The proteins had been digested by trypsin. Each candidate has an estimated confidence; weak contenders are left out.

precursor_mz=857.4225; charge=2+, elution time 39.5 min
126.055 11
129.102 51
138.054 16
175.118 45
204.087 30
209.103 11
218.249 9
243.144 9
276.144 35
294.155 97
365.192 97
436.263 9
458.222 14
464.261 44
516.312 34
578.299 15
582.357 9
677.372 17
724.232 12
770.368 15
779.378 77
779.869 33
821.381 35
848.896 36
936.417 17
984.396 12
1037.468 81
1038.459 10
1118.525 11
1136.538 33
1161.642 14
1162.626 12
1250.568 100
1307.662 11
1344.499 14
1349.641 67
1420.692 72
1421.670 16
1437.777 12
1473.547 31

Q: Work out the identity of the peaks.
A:
mz,ion
175.118,y1 +R
821.381,y7
936.417,y8 +D
1037.468,y9 +T
1136.538,y10 +V
1250.568,y11 +N
1349.641,y12 +V
1420.692,y13 +A
779.378,y14++ +H
294.155,b3 +GVH
365.192,b4 +A
464.261,b5 +V
578.299,b6 +N
677.372,b7 +V
770.368,b15++
276.144,b3-H2O
1118.525,b11-NH3
129.102,a2
436.263,a5
848.896,p-NH3++
209.103,int(HA)

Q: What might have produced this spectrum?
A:
* GVHAVNVTDNQSSVMR - very strong

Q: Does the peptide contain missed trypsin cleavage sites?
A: No missed sites.

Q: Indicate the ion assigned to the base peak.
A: Identity of m/z 1250.568: y11 - the last 11 residues (NVTDNQSSVMR), charge 1+.

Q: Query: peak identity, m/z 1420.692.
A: The peak at m/z 1420.692 is the ion y13, which here means the last 13 residues (AVNVTDNQSSVMR), charge 1+.

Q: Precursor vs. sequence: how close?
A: The deviation from the calculated m/z of 857.4205 is +2.4 ppm.